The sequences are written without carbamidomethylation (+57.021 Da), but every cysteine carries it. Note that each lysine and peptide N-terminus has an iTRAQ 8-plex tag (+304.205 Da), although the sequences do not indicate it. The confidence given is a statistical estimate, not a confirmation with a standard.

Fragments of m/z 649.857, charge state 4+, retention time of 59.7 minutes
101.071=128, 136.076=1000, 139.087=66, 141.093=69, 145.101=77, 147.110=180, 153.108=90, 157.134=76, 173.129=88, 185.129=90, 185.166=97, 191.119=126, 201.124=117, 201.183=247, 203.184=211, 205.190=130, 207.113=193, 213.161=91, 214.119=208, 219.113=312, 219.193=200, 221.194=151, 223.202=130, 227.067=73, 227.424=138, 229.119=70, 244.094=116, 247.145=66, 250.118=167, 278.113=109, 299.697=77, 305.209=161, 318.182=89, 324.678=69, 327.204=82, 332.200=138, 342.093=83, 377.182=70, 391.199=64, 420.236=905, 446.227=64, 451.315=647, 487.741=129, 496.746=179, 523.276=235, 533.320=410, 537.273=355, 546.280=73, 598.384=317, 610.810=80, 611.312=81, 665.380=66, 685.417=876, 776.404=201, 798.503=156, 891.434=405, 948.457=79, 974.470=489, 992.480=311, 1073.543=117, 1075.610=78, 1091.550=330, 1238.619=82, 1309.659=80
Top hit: DLDQDTVFALVNYISFK (prob. 0.99)
Elemental formula: C106[13C]14H186N26[15N]2O35
Matched intensity: 71%
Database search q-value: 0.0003
Residues whose order the peaks leave open: D3-Q4, L10-V11, N12-Y13
Fragment annotation:
101.071=128 immonium Q, 136.076=1000 immonium Y, 139.087=66 ?, 141.093=69 ?, 145.101=77 ?, 147.110=180 ?, 153.108=90 ?, 157.134=76 int AL-28, 173.129=88 int TV-28, 185.129=90 int AL, 185.166=97 int LV-28, 191.119=126 int FA-28, 201.124=117 int TV, 201.183=247 ?, 203.184=211 ?, 205.190=130 ?, 207.113=193 ?, 213.161=91 int LV, 214.119=208 int VN, 219.113=312 int FA, 219.193=200 ?, 221.194=151 ?, 223.202=130 ?, 227.067=73 ?, 227.424=138 ?, 229.119=70 int LD, 244.094=116 int DQ, 247.145=66 int VF, 250.118=167 int NY-28, 278.113=109 int NY, 299.697=77 y2^2, 305.209=161 tag ion, 318.182=89 int VFA, 324.678=69 ?, 327.204=82 int LVN, 332.200=138 ?, 342.093=83 ?, 377.182=70 int VNY, 391.199=64 int NYI, 420.236=905 b1, 446.227=64 ?, 451.315=647 y1, 487.741=129 ?, 496.746=179 ?, 523.276=235 ?, 533.320=410 b2, 537.273=355 ?, 546.280=73 ?, 598.384=317 y2, 610.810=80 ?, 611.312=81 ?, 665.380=66 ?, 685.417=876 y3, 776.404=201 b4, 798.503=156 y4, 891.434=405 b5, 948.457=79 ?, 974.470=489 b6-18, 992.480=311 b6, 1073.543=117 b7-18, 1075.610=78 y6, 1091.550=330 b7, 1238.619=82 b8, 1309.659=80 b9

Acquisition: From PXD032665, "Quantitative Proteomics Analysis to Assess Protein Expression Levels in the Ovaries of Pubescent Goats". The sample was prepared from Capra hircus. Conditions of this sample: strain: Anhui white goat; material: ovary; itraq mix: prepubertal and pubertal ovaries. The digest was prepared with trypsin. The data come from Q Exactive HF.